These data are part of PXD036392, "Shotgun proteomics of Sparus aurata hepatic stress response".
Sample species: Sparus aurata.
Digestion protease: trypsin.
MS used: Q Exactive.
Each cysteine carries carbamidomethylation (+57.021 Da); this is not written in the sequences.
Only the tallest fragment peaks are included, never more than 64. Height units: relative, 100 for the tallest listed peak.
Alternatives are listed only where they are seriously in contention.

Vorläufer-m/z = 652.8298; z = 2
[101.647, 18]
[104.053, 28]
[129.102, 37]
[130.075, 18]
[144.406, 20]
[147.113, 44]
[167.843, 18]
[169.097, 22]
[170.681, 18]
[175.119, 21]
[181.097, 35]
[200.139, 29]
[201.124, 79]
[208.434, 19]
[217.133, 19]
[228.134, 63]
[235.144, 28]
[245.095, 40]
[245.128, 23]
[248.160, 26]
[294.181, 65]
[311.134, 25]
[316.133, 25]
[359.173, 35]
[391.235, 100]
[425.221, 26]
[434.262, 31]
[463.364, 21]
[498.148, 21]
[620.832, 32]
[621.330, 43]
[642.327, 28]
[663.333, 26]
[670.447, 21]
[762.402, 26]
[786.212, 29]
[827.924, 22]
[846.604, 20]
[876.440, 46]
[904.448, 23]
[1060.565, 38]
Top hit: M[+15.9949]PAINVNDSVTK
Chance of being right: 0.99
Mods: oxidation on M1
Elemental formula: C54H93N15O20S
Theoretical neutral mass: 1303.6442 Da
Mass error: +0.6 ppm
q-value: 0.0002
Residues whose order the peaks leave open: M1-P2, N7-D8, S9-V10
Assigned peaks:
[101.647, 18] ?
[104.053, 28] immonium M
[129.102, 37] y(1)-H2O
[130.075, 18] ?
[144.406, 20] ?
[147.113, 44] y(1)
[167.843, 18] ?
[169.097, 22] ?
[170.681, 18] ?
[175.119, 21] ?
[181.097, 35] b(2)-CH4SO
[200.139, 29] ?
[201.124, 79] ?
[208.434, 19] ?
[217.133, 19] ?
[228.134, 63] ?
[235.144, 28] ?
[245.095, 40] b(2)
[245.128, 23] ?
[248.160, 26] y(2)
[294.181, 65] ?
[311.134, 25] ?
[316.133, 25] b(3)
[359.173, 35] ?
[391.235, 100] ?
[425.221, 26] ?
[434.262, 31] y(4)
[463.364, 21] ?
[498.148, 21] ?
[620.832, 32] p-CH4SO++
[621.330, 43] p-CH4SO++ isotope
[642.327, 28] b(6)
[663.333, 26] y(6)
[670.447, 21] ?
[762.402, 26] y(7)
[786.212, 29] ?
[827.924, 22] ?
[846.604, 20] ?
[876.440, 46] y(8)
[904.448, 23] ?
[1060.565, 38] y(10)